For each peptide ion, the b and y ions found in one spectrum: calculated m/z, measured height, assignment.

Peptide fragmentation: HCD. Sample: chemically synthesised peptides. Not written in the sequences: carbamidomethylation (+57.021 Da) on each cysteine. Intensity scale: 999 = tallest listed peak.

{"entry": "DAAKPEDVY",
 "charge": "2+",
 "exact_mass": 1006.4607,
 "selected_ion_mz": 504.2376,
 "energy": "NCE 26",
 "peakList": [[182.081, 999, "y1"], [187.071, 140, "b2"], [258.108, 30, "b3"], [281.150, 50, "y2"], [364.167, 60, "b7++"], [386.203, 40, "b4"], [612.299, 40, "b6"], [622.272, 70, "y5"], [727.326, 719, "b7"], [750.367, 70, "y6"], [821.404, 150, "y7"], [826.394, 699, "b8"]]}

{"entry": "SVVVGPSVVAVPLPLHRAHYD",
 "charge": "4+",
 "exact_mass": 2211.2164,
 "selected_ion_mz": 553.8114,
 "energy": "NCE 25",
 "peakList": [[134.045, 30, "y1"], [187.108, 200, "b2"], [286.176, 140, "b3"], [297.108, 10, "y2"], [385.245, 50, "b4"], [406.884, 90, "y10+++"], [439.907, 20, "y11+++"], [442.266, 30, "b5"], [496.609, 20, "y13+++"], [504.754, 260, "y8++"], [539.319, 50, "b6"], [561.296, 30, "y9++"], [590.993, 110, "y16+++"], [609.823, 999, "y10++"], [610.000, 60, "y17+++"], [626.351, 50, "b7"], [643.023, 30, "y18+++"], [659.357, 210, "y11++"], [676.046, 30, "y19+++"], [694.875, 430, "y12++"], [725.419, 70, "b8"], [744.410, 240, "y13++"], [793.944, 40, "y14++"], [798.364, 20, "y6"], [824.488, 30, "b9"], [837.460, 30, "y15++"], [885.986, 20, "y16++"], [895.525, 40, "b10"], [914.497, 90, "y17++"], [1008.501, 60, "y8"], [1218.638, 20, "y10"]]}

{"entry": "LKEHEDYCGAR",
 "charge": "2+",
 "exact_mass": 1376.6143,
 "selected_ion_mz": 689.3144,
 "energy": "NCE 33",
 "peakList": [[175.119, 230, "y1"], [242.186, 200, "b2"], [303.178, 80, "y3"], [371.229, 170, "b3"], [463.208, 90, "y4"], [504.204, 999, "y8++"], [508.288, 110, "b4"], [568.725, 639, "y9++"], [626.271, 390, "y5"], [632.772, 759, "y10++"], [741.298, 549, "y6"], [752.357, 130, "b6"], [870.341, 739, "y7"], [1007.400, 779, "y8"], [1136.443, 629, "y9"]]}

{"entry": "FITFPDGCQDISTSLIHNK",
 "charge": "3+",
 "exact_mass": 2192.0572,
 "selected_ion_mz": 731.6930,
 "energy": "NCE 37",
 "peakList": [[147.113, 60, "y1"], [261.156, 999, "y2"], [356.211, 20, "y6++"], [362.207, 290, "b3"], [398.215, 839, "y3"], [511.299, 280, "y4"], [624.383, 100, "y5"], [711.415, 180, "y6"], [736.862, 50, "y13++"], [812.462, 170, "y7"], [842.902, 270, "y15++"], [899.495, 519, "y8"], [916.436, 20, "y16++"], [1012.579, 200, "y9"], [1127.605, 200, "y10"], [1255.664, 80, "y11"], [1472.716, 50, "y13"], [1587.743, 30, "y14"]]}

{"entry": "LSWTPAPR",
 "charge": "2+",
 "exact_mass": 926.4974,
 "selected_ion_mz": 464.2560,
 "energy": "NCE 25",
 "peakList": [[201.123, 160, "b2"], [220.634, 60, "y4++"], [272.172, 20, "y2"], [343.209, 20, "y3"], [364.198, 100, "y6++"], [387.203, 30, "b3"], [440.262, 999, "y4"], [488.250, 80, "b4"], [541.309, 360, "y5"], [727.389, 340, "y6"], [814.421, 200, "y7"]]}

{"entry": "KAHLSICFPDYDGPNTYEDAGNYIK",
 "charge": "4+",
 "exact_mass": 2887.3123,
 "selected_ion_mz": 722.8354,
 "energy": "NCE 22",
 "peakList": [[147.113, 80, "y1"], [200.139, 10, "b2"], [260.197, 40, "y2"], [325.703, 10, "b6++"], [333.184, 20, "y6++"], [390.698, 20, "y7++"], [405.718, 140, "b7++"], [423.260, 30, "y3"], [450.282, 20, "b4"], [455.219, 40, "y8++"], [479.252, 420, "b8++"], [527.779, 30, "b9++"], [536.751, 110, "y9++"], [537.314, 20, "b5"], [572.600, 20, "b15+++"], [585.292, 60, "b10++"], [587.275, 50, "y10++"], [594.325, 240, "y5"], [606.282, 250, "b16+++"], [650.398, 30, "b6"], [660.637, 10, "b17+++"], [665.362, 150, "y6"], [666.824, 50, "b11++"], [692.823, 40, "y12++"], [721.333, 30, "y13++"], [724.337, 80, "b12++"], [741.993, 30, "b19+++"], [752.848, 170, "b13++"], [765.672, 10, "b20+++"], [780.389, 420, "y7"], [810.429, 60, "b7"], [858.396, 210, "b15++"], [877.048, 20, "b23+++"], [908.920, 440, "b16++"], [909.431, 999, "y8"], [966.418, 60, "y17++"], [990.451, 110, "b17++"], [1039.953, 20, "y18++"], [1054.973, 20, "b18++"], [1072.495, 130, "y9"], [1112.486, 50, "b19++"], [1173.542, 20, "y10"], [1233.537, 20, "b22++"], [1315.069, 20, "b23++"]]}

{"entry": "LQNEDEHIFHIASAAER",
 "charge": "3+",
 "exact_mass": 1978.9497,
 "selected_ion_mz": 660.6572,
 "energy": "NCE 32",
 "peakList": [[175.119, 200, "y1"], [242.150, 450, "b2"], [304.162, 30, "y2"], [356.193, 50, "b3"], [375.199, 60, "y3"], [427.728, 170, "y8++"], [433.686, 10, "b7++"], [446.236, 70, "y4"], [501.262, 50, "y9++"], [533.268, 310, "y5"], [557.804, 50, "y10++"], [600.262, 20, "b5"], [604.305, 919, "y6"], [626.333, 220, "y11++"], [632.291, 120, "b10++"], [690.855, 170, "y12++"], [717.389, 490, "y7"], [724.352, 10, "b12++"], [748.368, 220, "y13++"], [812.889, 160, "y14++"], [854.448, 450, "y8"], [866.364, 70, "b7"], [869.911, 999, "y15++"], [933.940, 60, "y16++"], [979.448, 60, "b8"], [1001.516, 719, "y9"], [1114.600, 220, "y10"], [1126.516, 50, "b9"], [1251.659, 60, "y11"], [1263.575, 20, "b10"]]}

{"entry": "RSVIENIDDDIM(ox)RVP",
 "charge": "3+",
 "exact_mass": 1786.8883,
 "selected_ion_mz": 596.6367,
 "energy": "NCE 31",
 "peakList": [[116.071, 390, "y1"], [215.139, 20, "y2"], [293.171, 40, "b5++"], [316.183, 20, "y5++"], [343.209, 120, "b3"], [350.193, 40, "b6++"], [371.240, 90, "y3"], [406.735, 20, "b7++"], [456.293, 370, "b4"], [518.276, 210, "y4"], [579.275, 20, "b10++"], [585.336, 400, "b5"], [631.360, 90, "y5"], [699.378, 999, "b6"], [746.387, 110, "y6"], [787.386, 410, "b13++"], [812.462, 100, "b7"], [836.920, 150, "b14++"], [861.413, 210, "y7"], [927.489, 70, "b8"], [976.440, 240, "y8"], [1042.516, 40, "b9"], [1089.525, 20, "y9"], [1157.543, 160, "b10"], [1270.627, 10, "b11"]]}